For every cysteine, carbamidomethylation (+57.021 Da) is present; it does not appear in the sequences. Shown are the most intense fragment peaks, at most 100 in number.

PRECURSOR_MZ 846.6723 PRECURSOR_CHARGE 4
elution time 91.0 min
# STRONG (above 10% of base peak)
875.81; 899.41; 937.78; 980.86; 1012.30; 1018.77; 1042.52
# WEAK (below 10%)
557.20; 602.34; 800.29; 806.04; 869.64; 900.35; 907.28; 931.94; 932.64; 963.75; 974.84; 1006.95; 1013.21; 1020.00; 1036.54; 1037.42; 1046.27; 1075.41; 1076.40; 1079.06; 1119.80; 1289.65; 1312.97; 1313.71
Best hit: CVANEDAPECSKPLPSIILDEICQVEKLR
Confidence in the match: very high
Backbone bonds with an ion: 9 of 28
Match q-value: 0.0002
Source protein: Albumin (ALB, P19121)
Protein's organism: Gallus gallus
Neutral mass: 3382.660 Da
Stretches of unproven order: C1-V2, P8-C10, S11-K12, P13-L14, P15-R29
Annotation: y22^3 at 875.81, y23^3 at 899.41, y15^2 at 907.28, y24^3 at 937.78, y25^3 at 980.86, y17^2 at 1012.30, y26^3 at 1018.77, y27-H2O^3 or y27-NH3^3 at 1036.54, y27^3 at 1042.52, y19^2 at 1119.80, y22^2 at 1312.97

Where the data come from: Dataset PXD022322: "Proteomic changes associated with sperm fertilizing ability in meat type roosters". Sample from Gallus gallus. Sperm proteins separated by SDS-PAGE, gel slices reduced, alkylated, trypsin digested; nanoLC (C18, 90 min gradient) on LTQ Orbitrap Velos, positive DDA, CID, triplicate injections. Recorded for this sample: material: spermatozoa. Enzyme: trypsin. What were the spectra measured on? LTQ Orbitrap Velos. MS2 resolution: low (0.5 m/z tolerance).